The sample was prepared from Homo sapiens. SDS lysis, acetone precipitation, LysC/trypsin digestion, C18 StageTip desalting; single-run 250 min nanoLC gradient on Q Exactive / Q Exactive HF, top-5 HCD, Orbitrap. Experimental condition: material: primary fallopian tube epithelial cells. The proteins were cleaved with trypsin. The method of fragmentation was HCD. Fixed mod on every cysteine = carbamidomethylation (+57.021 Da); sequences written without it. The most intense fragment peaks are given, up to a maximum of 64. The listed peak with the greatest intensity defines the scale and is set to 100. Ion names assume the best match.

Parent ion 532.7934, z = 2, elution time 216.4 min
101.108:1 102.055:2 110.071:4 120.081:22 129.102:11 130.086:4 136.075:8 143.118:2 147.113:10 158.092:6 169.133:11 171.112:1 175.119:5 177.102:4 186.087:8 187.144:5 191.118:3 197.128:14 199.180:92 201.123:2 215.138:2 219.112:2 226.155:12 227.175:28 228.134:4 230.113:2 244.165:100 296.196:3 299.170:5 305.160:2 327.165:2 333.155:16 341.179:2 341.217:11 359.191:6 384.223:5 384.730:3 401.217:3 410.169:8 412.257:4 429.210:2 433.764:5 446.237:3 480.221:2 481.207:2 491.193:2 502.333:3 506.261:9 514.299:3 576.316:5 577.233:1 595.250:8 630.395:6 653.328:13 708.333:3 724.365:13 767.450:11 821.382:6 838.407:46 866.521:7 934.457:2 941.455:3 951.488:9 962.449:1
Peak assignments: 101.108 immonium K; 120.081 immonium F; 129.102 y1-H2O; 130.086 y1-NH3; 147.113 y1; 158.092 int. NA-CO; 186.087 int. NA; 191.118 int. AF-CO; 199.180 a2; 219.112 int. AF; 226.155 y2-H2O; 227.175 b2; 228.134 int. LN; 244.165 y2; 299.170 int. LNA; 327.165 y5²⁺; 333.155 int. NAF; 341.179 y3-H2O; 341.217 b3; 359.191 y3; 410.169 int. FFD; 412.257 b4; 446.237 int. LNAF; 480.221 int. NAFF; 481.207 int. AFFD; 506.261 y4; 653.328 y5; 724.365 y6; 821.382 y7-NH3; 838.407 y7; 934.457 y8-NH3; 951.488 y8
Candidate: LLNAFFDPK
Confidence in the match: 99%
Chemical formula: C52H77N11O13 | Calculated mass: 1063.5702 Da | Matched intensity: 77% | Backbone bonds with an ion: 8 of 8 | From protein: Oligophrenin-1 (OPHN1, O60890) | Protein's organism: Homo sapiens | Precursor neutral mass: 1063.572 Da